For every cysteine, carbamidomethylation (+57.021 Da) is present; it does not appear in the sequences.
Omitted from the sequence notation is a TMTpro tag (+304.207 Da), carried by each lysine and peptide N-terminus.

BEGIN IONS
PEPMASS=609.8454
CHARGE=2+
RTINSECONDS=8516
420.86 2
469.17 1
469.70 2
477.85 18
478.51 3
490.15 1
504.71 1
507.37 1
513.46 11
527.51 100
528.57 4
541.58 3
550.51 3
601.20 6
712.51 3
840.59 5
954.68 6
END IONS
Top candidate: FFIQNVF, favoured, 80%
Observed mass: 1217.676 Da
Peak annotations:
601.20: precursor-H2O++
712.51: b3+
840.59: b4+
954.68: b5+

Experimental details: In terms of species, the sample is from Mus musculus. The proteins were cleaved with trypsin. Instrument: Orbitrap Eclipse (fragmentation by CID). Fragments were measured at unit resolution, so match them within 0.5 m/z.